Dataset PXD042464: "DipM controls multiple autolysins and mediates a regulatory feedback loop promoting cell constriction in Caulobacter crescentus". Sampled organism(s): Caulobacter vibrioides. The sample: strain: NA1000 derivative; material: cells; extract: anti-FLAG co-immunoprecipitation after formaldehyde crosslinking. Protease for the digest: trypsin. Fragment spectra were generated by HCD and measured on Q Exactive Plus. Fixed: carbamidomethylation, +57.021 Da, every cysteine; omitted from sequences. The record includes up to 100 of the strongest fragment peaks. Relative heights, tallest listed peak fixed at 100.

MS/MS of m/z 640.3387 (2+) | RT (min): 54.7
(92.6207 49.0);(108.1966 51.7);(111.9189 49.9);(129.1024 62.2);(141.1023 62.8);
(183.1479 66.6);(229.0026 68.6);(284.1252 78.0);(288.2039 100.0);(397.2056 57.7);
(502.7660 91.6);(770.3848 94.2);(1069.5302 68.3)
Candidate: LPADLGFYDLR [fairly confident, 90%]
Molecular formula: C60H90N14O17
Calculated monoisotopic mass: 1278.6608 Da
Precursor error: +1.6 ppm
Share of listed intensity explained: 52%
Protein: Glycosyltransferase family 99 protein WbsX (CCNA_00669, A0A0H3C4C1)
Position in protein: 265-275
Species: Caulobacter vibrioides
Interpreted peaks:
ion	m/z
y2	288.2039
y6	770.3848
int PAD	284.1252
y9	1069.5302
a2	183.1479
b4	397.2056